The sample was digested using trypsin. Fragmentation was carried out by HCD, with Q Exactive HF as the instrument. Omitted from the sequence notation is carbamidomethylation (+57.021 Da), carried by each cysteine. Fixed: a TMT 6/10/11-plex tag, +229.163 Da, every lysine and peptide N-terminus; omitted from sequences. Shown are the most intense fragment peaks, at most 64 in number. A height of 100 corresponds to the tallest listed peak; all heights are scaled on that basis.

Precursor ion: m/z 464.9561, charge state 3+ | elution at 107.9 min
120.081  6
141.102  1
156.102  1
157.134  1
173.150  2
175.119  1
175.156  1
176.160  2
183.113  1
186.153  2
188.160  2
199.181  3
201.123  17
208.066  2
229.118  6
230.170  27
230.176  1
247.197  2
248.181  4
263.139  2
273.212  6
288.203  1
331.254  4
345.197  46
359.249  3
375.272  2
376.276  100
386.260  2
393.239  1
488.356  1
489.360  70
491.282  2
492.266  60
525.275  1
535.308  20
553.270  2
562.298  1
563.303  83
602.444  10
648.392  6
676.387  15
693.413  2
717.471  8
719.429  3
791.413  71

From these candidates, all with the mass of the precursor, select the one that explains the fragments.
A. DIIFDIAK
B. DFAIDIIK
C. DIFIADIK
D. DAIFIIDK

B (DFAIDIIK).

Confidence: 0.99
Assigned peaks: 120.08 immonium F | 201.12 internal-ID-CO | 229.12 internal-ID | 230.17 tag ion | 345.20 b1 | 359.25 y1-NH3 | 376.28 y1 | 489.36 y2 | 492.27 b2 | 535.31 a3 | 563.30 b3 | 602.44 y3 | 648.39 a4 | 676.39 b4 | 717.47 y4 | 791.41 b5